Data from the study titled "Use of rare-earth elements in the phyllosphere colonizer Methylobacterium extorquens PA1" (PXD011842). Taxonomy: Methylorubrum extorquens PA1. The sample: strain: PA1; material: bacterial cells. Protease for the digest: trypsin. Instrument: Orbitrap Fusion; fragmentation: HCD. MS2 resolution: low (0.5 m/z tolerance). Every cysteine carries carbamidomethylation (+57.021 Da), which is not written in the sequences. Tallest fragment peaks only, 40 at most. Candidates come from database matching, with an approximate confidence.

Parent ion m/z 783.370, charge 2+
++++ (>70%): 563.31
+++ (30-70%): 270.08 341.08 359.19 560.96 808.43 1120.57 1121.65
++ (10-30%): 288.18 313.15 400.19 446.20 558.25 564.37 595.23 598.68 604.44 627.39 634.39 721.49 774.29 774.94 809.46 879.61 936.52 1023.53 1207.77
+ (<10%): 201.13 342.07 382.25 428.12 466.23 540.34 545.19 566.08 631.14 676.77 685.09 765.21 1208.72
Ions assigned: 466.23: y4, 563.31: y5, 634.39: y6, 721.49: y7, 808.43: y8, 879.61: y9, 936.52: y10, 1023.53: y11, 1120.57: y12, 560.96: y12++, 1207.77: y13, 604.44: y13++, 201.13: b2, 288.18: b3, 359.19: b4, 446.20: b5, 270.08: b3-H2O, 341.08: b4-H2O, 428.12: b5-H2O, 774.29: parent-H2O++, 564.37: y5 isotope, 809.46: y8 isotope, 1121.65: y12 isotope, 1208.72: y13 isotope
Candidates:
  [Formyl]-TASASPSGASSAPPGHR, strong, 90%
Molecular formula: C63H100N22O25 | Intensity explained: 81% | Cleavages seen: 12 of 16 | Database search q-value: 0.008 | Measured neutral mass: 1564.725 Da | Order not fixed by the main ion series: T1-A2, P14-R17